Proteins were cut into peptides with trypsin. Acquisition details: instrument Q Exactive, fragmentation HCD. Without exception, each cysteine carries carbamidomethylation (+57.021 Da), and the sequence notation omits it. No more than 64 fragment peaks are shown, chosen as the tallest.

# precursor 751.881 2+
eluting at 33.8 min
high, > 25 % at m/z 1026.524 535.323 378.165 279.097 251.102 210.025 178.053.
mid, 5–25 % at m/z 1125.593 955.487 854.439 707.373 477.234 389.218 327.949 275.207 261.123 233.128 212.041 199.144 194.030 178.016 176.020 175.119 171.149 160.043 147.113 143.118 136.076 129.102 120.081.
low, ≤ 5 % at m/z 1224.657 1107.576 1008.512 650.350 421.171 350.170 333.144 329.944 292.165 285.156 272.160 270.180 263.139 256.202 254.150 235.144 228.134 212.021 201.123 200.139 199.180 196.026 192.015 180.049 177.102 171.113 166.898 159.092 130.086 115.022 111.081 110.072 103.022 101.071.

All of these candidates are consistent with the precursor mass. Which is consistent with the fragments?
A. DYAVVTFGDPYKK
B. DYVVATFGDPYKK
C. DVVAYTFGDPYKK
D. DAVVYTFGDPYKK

B

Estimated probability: 99%
Fragment annotation: 147.113 = y1+, 275.207 = y2+, 535.323 = y4+, 650.350 = y5+, 707.373 = y6+, 854.439 = y7+, 955.487 = y8+, 1026.524 = y9+, 1125.593 = y10+, 1224.657 = y11+, 279.097 = b2+, 378.165 = b3+, 477.234 = b4+, 129.102 = y1-H2O+, 130.086 = y1-NH3+, 1008.512 = y9-H2O+, 1107.576 = y10-H2O+, 251.102 = a2+, 350.170 = a3+, 143.118 = internal VA-CO, 171.113 = internal VA, 171.149 = internal VV-CO, 199.144 = internal VV, 233.128 = internal PY-CO, 235.144 = internal YV-CO, 254.150 = internal VAT-H2O, 261.123 = internal PY, 263.139 = internal YV, 270.180 = internal VVA, 272.160 = internal VAT, 292.165 = internal YK, 389.218 = internal PYK, 421.171 = internal TFGD, 120.081 = immonium F, 136.076 = immonium Y